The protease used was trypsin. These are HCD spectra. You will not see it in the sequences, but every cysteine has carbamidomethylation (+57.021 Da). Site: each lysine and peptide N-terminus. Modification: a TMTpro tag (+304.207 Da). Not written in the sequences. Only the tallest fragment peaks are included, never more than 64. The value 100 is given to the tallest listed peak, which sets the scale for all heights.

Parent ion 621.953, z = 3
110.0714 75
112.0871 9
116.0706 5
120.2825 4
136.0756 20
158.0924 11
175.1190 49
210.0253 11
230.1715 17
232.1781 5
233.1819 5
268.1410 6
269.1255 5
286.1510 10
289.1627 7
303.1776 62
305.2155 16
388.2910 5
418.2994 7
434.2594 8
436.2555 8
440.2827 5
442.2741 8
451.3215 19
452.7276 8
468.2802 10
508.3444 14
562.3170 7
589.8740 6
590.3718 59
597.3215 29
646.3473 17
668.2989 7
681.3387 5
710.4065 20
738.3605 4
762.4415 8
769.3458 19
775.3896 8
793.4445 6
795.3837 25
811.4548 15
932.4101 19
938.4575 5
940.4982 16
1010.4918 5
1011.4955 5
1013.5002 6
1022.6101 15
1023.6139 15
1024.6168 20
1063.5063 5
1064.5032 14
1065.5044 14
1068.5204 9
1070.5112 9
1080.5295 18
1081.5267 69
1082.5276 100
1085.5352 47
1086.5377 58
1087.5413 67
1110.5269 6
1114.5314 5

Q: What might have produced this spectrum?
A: MMNGGHYTYSENR
Estimated probability: 0.99

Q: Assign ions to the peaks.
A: y1 +R (175.1190) | y2 +N (289.1627) | y5 +YSE (668.2989) | y6 +T (769.3458) | y7 +Y (932.4101) | b1 +M (436.2555) | b3 +MN (681.3387) | b4 +G (738.3605) | b5 +G (795.3837) | y1-NH3 (158.0924) | H immonium (110.0714) | R-NH3 immonium (112.0871) | Y immonium (136.0756) | whole tag (305.2155)
Looks chimeric with: YEITEQR, 2+, precursor 621.84. Ions: y2 (303.1776) | b2 (597.3215) | b3 (710.4065) | y6 (775.3896) | b4 (811.4548) | b5 (940.4982)